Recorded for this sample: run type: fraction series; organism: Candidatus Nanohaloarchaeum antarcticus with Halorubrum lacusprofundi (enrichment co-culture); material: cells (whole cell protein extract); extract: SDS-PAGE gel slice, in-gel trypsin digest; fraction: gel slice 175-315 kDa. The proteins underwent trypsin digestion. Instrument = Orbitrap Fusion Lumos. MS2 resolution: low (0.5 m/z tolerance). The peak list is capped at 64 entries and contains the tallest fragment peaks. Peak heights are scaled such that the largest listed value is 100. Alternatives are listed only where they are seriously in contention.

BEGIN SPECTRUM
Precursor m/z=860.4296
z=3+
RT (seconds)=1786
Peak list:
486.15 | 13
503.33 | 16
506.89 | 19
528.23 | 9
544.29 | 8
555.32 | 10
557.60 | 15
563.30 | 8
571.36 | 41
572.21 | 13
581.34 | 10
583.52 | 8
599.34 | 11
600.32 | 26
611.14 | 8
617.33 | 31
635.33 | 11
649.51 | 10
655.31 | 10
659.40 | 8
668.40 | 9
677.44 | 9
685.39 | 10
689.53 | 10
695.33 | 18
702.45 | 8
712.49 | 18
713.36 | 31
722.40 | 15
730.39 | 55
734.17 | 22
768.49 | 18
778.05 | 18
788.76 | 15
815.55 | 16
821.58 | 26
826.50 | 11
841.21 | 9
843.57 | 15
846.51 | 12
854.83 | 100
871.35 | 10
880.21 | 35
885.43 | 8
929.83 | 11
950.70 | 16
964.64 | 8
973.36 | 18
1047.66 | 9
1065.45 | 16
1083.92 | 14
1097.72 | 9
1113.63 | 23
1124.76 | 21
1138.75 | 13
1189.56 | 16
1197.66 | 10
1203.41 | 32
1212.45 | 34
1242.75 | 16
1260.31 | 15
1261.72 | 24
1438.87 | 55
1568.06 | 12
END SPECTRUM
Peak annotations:
- y5, 635.33
- y6, 722.40
- y7, 821.58
- y8, 950.70
- y9, 1113.63
- y9²⁺, 557.60
- y10, 1242.75
- y12, 1438.87
- y18²⁺, 1083.92
- y20²⁺, 1212.45
- b8²⁺, 506.89
- b9²⁺, 571.36
- b12²⁺, 734.17
- b13²⁺, 815.55
- b13³⁺, 544.29
- b14²⁺, 880.21
- b15²⁺, 929.83
- b16²⁺, 973.36
- b18²⁺, 1065.45
- b19²⁺, 1138.75
- b20²⁺, 1203.41
- b9-NH3, 1124.76
- b10-H2O²⁺, 611.14
- prec-H2O³⁺, 854.83
Rank 1: RQEVLRTEEPVEYEVSPSFER (confident)
Theoretical neutral mass: 2578.2663 Da